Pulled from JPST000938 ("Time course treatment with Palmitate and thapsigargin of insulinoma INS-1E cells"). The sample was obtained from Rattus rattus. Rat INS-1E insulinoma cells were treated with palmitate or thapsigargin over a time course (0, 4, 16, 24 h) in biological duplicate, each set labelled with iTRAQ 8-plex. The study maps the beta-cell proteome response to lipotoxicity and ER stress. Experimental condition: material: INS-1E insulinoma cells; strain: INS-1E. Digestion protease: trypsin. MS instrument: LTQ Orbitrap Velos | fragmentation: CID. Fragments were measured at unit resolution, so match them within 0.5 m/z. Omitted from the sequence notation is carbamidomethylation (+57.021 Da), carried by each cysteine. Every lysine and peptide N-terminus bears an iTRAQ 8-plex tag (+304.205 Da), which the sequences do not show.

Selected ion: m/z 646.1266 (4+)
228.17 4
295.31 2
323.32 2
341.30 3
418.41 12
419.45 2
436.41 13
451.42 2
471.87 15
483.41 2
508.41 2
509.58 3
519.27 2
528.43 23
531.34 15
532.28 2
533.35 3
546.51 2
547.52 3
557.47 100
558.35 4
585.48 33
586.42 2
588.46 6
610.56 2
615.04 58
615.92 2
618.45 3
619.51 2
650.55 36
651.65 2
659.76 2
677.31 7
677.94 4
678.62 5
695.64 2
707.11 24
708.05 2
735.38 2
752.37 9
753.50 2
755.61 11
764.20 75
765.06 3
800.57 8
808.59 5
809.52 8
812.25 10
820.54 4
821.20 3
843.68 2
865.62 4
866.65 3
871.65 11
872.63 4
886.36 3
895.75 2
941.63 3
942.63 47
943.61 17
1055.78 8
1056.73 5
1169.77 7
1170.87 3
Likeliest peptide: LLGPDAAINLADPD[Dehydrated]GALAKR
Certainty: more likely than not, 70%
Peaks accounted for:
228.17 4 unassigned
295.31 2 unassigned
323.32 2 unassigned
341.30 3 unassigned
418.41 12 b1
419.45 2 b1 iso1
436.41 13 b6^2+
451.42 2 unassigned
471.87 15 y11^3+ or b7^2+
483.41 2 unassigned
508.41 2 unassigned
509.58 3 unassigned
519.27 2 unassigned
528.43 23 b8^2+
531.34 15 b2
532.28 2 b2 iso1
533.35 3 unassigned
546.51 2 unassigned
547.52 3 unassigned
557.47 100 y8^2+
558.35 4 unassigned
585.48 33 b9^2+
586.42 2 unassigned
588.46 6 b3
610.56 2 unassigned
615.04 58 y9^2+
615.92 2 unassigned
618.45 3 unassigned
619.51 2 unassigned
650.55 36 y10^2+
651.65 2 unassigned
659.76 2 unassigned
677.31 7 unassigned
677.94 4 unassigned
678.62 5 y3
695.64 2 unassigned
707.11 24 y11^2+
708.05 2 unassigned
735.38 2 unassigned
752.37 9 unassigned
753.50 2 unassigned
755.61 11 unassigned
764.20 75 y12^2+
765.06 3 unassigned
800.57 8 b5
808.59 5 unassigned
809.52 8 unassigned
812.25 10 unassigned
820.54 4 y13^2+
821.20 3 unassigned
843.68 2 unassigned
865.62 4 unassigned
866.65 3 unassigned
871.65 11 b6
872.63 4 b6 iso1
886.36 3 unassigned
895.75 2 unassigned
941.63 3 unassigned
942.63 47 b7
943.61 17 b7 iso1
1055.78 8 b8
1056.73 5 b8 iso1
1169.77 7 b9
1170.87 3 b9 iso1